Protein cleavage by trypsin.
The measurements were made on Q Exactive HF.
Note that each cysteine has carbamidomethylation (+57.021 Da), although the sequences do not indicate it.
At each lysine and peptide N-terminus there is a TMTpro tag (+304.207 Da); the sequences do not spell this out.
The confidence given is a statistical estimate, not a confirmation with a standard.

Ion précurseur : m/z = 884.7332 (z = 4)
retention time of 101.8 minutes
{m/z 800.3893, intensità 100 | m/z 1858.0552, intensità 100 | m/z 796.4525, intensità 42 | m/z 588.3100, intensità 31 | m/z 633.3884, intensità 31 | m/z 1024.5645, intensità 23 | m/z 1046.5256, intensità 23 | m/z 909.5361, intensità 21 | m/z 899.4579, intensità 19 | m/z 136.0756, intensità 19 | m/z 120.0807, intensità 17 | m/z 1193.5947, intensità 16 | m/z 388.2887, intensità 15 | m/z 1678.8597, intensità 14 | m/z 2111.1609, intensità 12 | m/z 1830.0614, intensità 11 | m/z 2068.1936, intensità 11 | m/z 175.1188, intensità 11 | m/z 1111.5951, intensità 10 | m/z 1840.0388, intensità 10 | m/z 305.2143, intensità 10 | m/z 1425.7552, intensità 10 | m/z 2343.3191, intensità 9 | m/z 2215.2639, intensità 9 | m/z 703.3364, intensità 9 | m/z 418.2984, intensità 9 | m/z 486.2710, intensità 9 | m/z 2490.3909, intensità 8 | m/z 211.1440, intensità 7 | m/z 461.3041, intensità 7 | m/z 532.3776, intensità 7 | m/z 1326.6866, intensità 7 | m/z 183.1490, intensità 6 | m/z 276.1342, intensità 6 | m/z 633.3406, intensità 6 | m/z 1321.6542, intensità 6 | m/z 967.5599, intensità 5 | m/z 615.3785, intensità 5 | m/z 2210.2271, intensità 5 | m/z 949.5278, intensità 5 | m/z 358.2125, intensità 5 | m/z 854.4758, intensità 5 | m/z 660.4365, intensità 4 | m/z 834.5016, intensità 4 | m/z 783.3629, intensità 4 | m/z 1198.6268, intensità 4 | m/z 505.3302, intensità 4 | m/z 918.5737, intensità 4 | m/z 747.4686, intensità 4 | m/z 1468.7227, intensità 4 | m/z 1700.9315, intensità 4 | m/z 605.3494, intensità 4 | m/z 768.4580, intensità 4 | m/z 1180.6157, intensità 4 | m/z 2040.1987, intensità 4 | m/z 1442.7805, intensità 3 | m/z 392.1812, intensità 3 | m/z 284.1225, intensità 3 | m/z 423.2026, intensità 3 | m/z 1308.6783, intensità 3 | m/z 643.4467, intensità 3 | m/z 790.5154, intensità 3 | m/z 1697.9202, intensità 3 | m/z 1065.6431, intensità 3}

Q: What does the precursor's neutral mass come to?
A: Neutral mass = 4 × (m/z − 1.00728) = 3534.904 Da.

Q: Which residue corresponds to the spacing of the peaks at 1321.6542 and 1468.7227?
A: Gap 147.0685: phenylalanine (F), residue mass 147.0684.

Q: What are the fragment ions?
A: 175.1188 y1 +R, 588.3100 y5, 703.3364 y6 +D, 800.3893 y7 +P, 899.4579 y8 +V, 1046.5256 y9 +F, 1193.5947 y10 +F, 1321.6542 y11 +Q, 1468.7227 y12 +F, 1678.8597 y14 +PL, 2111.1609 y15 +K, 2210.2271 y16 +V, 418.2984 b1 +L, 505.3302 b2 +S, 633.3884 b3 +Q, 796.4525 b4 +Y, 909.5361 b5 +L, 1024.5645 b6 +D, 1111.5951 b7 +S, 1198.6268 b8 +S, 1326.6866 b9 +Q, 1425.7552 b10 +V, 1858.0552 b11 +K, 2068.1936 b13 +PL, 2215.2639 b14 +F, 2343.3191 b15 +Q, 2490.3909 b16 +F, 783.3629 y7-NH3, 392.1812 y7-NH3 2+, 615.3785 b3-H2O, 1180.6157 b8-H2O, 1308.6783 b9-H2O, 1840.0388 b11-H2O, 768.4580 a4, 1830.0614 a11, 2040.1987 a13, 183.1490 int(PL-CO), 211.1440 int(PL), 276.1342 int(FQ), 284.1225 int(PDA), 358.2125 int(PLF), 423.2026 int(FQF), 486.2710 int(PLFQ), 532.3776 int(VK), 633.3406 int(PLFQF), 643.4467 int(KPL), 660.4365 int(QVK), 747.4686 int(SQVK), 790.5154 int(KPLF), 120.0807 F immonium, 136.0756 Y immonium, 305.2143 cleaved tag

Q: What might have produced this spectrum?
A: LSQYLDSSQVKPLFQFFVPDALNDR, probability 0.99

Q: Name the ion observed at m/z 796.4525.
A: It is b4 at m/z 796.4525: the first 4 residues (LSQY), charge 1+.

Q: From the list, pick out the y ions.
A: y1, y5, y6, y7, y8, y9, y10, y11, y12, y14, y15 and y16.

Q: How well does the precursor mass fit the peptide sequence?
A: Computed m/z 884.7325, giving +0.8 ppm error.

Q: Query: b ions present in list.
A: b1, b2, b3, b4, b5, b6, b7, b8, b9, b10, b11, b13, b14, b15 and b16.